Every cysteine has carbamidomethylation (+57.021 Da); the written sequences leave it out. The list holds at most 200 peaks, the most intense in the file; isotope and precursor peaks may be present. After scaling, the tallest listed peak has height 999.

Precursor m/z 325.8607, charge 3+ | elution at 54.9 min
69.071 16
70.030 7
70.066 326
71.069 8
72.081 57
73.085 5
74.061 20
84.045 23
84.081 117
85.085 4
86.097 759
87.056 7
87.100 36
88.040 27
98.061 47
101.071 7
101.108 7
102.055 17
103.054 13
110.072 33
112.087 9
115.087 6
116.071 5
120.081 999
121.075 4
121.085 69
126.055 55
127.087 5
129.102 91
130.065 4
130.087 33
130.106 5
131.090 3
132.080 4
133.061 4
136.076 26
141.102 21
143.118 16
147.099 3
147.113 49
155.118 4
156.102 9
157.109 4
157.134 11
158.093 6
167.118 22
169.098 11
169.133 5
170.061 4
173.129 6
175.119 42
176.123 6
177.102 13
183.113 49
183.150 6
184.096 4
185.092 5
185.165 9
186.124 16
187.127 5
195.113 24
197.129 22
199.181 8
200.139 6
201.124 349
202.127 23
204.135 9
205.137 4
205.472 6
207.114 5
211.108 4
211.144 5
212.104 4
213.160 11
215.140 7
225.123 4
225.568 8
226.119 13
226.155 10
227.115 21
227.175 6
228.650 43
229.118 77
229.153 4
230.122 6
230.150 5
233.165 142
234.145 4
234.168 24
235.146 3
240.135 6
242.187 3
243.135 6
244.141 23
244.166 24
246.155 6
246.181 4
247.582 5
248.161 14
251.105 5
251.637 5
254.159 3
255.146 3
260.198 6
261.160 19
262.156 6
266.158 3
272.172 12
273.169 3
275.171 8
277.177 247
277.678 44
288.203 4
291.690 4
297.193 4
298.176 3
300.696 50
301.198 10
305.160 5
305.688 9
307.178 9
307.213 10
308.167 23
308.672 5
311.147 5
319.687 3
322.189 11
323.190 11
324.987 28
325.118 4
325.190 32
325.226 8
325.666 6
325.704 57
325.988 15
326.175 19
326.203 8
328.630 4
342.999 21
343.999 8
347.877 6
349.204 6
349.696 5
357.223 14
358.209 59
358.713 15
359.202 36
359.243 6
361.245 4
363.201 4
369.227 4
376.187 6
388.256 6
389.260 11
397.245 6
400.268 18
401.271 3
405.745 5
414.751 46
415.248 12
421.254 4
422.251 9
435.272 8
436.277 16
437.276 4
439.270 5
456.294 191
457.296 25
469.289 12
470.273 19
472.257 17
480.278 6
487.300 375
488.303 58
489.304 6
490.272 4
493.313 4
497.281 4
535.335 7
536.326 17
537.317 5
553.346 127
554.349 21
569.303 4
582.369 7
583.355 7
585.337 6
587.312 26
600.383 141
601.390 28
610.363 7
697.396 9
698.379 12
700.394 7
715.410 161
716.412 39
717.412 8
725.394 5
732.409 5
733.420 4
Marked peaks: imm(P) at 70.066, imm(P) 13C at 71.069, y1 2+ at 74.061, imm(K-NH3) at 84.081, imm(K-NH3) 13C at 85.085, imm(L/I) at 86.097, imm(L/I) 13C at 87.100, imm(D) at 88.040, imm(K) at 101.108, imm(R-NH3) at 112.087, imm(F) at 120.081, imm(F) 13C at 121.085, y1-H2O at 129.102, y1-NH3 at 130.087, y1-H2O 13C at 130.106, y1-NH3 13C at 131.090, y1 at 147.113, IS-CO internal at 173.129, IS-H2O internal at 183.113, IS internal at 201.124, IS internal 13C at 202.127, y2-H2O at 226.155, LD internal at 229.118, LD internal 13C at 230.122, a2 at 233.165, a2 13C at 234.168, SR internal at 244.141, y2 at 244.166, b2 at 261.160, y5-H2O 2+ at 291.690, y5 2+ at 300.696, y5 2+ 13C at 301.198, y6-H2O 2+ at 349.204, y6-NH3 2+ at 349.696, ISR internal at 357.223, y6 2+ at 358.209, y6 2+ 13C at 358.713, b3 at 376.187, y3 at 400.268, y3 13C at 401.271, y7-H2O 2+ at 405.745, y7 2+ at 414.751, y4-H2O at 469.289, y4-NH3 at 470.273, y4 at 487.300, y4 13C at 488.303, y4 13C2 at 489.304, y5-H2O at 582.369, y5-NH3 at 583.355, y5 at 600.383, y5 13C at 601.390, y6-H2O at 697.396, y6-NH3 at 698.379, y6 at 715.410, y6 13C at 716.412, y6 13C2 at 717.412, b6 at 732.409
Putative peptide: FLDISRPK (prob. 0.99)
Calculated monoisotopic mass: 974.5549 Da
Precursor mass error: +5.5 ppm
Matched intensity: 68%
Organism: Homo sapiens
Neutral mass: 974.560 Da
Cleavage: one end was not made by the enzyme

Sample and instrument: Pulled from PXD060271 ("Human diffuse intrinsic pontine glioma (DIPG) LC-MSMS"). Species of origin: Homo sapiens. Conditions of this sample: material: cells; extract: anti-Flag immunoprecipitation. The proteins underwent trypsin digestion. These are HCD spectra acquired on Q Exactive HF.